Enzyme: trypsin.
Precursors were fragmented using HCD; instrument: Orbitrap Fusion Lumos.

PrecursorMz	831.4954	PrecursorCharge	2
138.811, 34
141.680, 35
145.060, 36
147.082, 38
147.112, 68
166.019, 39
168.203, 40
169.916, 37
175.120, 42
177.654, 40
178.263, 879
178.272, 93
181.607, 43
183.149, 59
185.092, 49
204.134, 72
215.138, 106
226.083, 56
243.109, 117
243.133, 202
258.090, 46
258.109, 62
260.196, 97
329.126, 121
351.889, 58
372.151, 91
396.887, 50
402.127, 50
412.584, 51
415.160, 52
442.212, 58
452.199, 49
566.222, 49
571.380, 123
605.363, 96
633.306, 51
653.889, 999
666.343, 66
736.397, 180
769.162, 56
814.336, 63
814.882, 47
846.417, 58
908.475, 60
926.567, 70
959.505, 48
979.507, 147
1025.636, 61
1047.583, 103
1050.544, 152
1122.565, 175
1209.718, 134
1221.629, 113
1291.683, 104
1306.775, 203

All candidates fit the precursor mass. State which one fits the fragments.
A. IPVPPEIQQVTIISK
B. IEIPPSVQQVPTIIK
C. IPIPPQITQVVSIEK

Best fit: B
Matches among the b and y ions: 1 for A, 10 for B and 1 for C.

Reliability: high, 99%
Peak labels: 147.11 is y1 +K, 260.20 is y2 +I, 571.38 is y5 +PTI, 926.57 is y8 +QQV, 1025.64 is y9 +V, 1209.72 is y11 +PS, 605.36 is y11 2+, 1306.78 is y12 +P, 653.89 is y12 2+, 243.13 is b2 +IE, 215.14 is a2